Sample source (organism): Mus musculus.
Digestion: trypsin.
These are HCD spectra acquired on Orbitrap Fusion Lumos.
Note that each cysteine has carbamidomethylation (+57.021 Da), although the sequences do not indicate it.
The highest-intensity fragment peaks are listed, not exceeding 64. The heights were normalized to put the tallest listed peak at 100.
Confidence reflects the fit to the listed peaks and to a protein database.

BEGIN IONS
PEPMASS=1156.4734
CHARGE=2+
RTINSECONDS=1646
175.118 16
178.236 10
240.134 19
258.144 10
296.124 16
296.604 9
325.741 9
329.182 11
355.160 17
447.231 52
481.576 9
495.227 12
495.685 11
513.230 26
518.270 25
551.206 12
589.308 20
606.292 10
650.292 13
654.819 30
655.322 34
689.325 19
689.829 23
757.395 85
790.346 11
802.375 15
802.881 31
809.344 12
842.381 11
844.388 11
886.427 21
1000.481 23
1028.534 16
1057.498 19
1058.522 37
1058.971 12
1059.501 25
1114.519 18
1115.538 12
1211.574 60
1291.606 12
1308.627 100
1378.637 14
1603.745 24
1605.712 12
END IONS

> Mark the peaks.
175.118 -> y1+ +R, 447.231 -> y4+ +SGQ, 518.270 -> y5+ +A, 589.308 -> y6+ +A, 757.395 -> y8+ +PA, 886.427 -> y9+ +E, 1000.481 -> y10+ +N, 1057.498 -> y11+ +G, 1114.519 -> y12+ +G, 1211.574 -> y13+ +P, 606.292 -> y13++, 1308.627 -> y14+ +P, 654.819 -> y14++, 258.144 -> b3+ +ASV, 329.182 -> b4+ +A, 1291.606 -> y14-NH3+, 689.325 -> y15-H3PO4++, 1603.745 -> y17-H3PO4+, 802.375 -> y17-H3PO4++, 240.134 -> b3-H2O+, 513.230 -> b6-H3PO4+, 655.322 -> y14++ M+1, 689.829 -> y15-H3PO4++ M+1

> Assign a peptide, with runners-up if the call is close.
ASVAS[+79.9663]DPES[+79.9663]PPGGNEPAAASGQR [high]

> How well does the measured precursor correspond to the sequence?
Calculation gives m/z 1156.4650, hence an error of +7.2 ppm.